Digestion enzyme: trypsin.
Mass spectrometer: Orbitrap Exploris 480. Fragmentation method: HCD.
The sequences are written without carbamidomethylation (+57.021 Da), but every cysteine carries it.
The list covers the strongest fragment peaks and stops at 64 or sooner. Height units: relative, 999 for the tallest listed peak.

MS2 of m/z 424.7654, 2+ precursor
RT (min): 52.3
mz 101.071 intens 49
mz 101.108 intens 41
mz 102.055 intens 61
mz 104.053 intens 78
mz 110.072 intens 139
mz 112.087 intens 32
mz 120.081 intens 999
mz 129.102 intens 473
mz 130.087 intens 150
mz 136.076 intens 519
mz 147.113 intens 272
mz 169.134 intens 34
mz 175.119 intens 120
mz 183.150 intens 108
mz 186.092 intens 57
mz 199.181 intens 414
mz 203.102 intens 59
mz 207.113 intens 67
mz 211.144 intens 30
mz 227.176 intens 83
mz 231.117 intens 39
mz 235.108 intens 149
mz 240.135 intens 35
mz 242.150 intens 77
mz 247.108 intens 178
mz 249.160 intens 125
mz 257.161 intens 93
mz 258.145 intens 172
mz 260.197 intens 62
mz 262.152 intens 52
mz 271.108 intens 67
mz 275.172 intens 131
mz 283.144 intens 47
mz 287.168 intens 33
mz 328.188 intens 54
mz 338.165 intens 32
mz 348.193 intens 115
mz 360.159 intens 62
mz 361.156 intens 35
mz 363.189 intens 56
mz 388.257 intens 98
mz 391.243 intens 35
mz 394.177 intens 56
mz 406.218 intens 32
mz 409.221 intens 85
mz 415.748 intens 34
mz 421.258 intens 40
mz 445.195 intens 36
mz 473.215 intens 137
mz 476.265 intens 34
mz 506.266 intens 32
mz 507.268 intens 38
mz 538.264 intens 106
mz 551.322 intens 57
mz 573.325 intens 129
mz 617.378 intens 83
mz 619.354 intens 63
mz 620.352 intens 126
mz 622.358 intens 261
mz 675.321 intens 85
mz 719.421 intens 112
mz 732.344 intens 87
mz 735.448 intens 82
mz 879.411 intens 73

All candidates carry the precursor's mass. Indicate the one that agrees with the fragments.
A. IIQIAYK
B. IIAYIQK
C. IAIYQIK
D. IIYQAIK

IIAYIQK, choice B.

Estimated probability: 0.99
Annotated peaks: 136.08 is imm Y | 129.10 is y1-H2O | 199.18 is a2 | 147.11 is y1 | 622.36 is y5 | 258.15 is y2-NH3 | 130.09 is y1-NH3 | 275.17 is y2 | 348.19 is internal IAY | 388.26 is y3 | 257.16 is y2-H2O | 227.18 is b2 | 735.45 is y6 | 551.32 is y4 | 101.07 is imm Q | 101.11 is imm K